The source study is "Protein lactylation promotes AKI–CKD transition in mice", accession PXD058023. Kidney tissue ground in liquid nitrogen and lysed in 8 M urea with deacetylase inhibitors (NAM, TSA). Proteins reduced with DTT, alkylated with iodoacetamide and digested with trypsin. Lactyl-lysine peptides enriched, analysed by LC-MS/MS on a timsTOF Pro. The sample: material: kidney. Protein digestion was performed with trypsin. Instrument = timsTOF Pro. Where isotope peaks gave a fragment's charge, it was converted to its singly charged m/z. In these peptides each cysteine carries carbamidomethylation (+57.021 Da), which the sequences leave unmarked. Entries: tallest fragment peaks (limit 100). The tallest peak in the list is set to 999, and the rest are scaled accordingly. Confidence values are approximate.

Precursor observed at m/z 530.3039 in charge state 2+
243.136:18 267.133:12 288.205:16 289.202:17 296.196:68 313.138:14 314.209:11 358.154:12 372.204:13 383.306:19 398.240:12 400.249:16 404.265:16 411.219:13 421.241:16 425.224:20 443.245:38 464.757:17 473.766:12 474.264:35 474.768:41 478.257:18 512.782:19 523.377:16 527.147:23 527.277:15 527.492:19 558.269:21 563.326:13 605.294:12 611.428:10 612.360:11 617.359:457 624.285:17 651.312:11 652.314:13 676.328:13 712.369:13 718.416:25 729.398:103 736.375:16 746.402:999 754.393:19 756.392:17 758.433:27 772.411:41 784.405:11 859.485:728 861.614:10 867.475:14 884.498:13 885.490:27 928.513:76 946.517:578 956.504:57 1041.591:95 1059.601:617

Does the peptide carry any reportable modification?
Yep: hydroxyisobutyrylation on K6.

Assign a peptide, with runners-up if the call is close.
LSIEDK[hydroxyisobutyryl]IR
Confidence: strong, 90%
Lower-ranked matches: none in contention

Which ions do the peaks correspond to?
288.21 (y2); 617.36 (y4); 746.40 (y5); 859.49 (y6); 946.52 (y7); 473.77 (y7²⁺); 314.21 (b3); 443.25 (b4); 558.27 (b5); 772.41 (b6); 885.49 (b7); 421.24 (y6-H2O²⁺); 928.51 (y7-H2O); 464.76 (y7-H2O²⁺); 296.20 (b3-H2O); 754.39 (b6-H2O); 867.48 (b7-H2O); 1059.60 (precursor)

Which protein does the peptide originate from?
C-1-tetrahydrofolate synthase, cytoplasmic (Mthfd1, Q922D8), residues 820 to 827.

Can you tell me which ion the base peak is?
The identity of the m/z 746.402 peak is y5: the last 5 residues (EDKIR), charge 1+.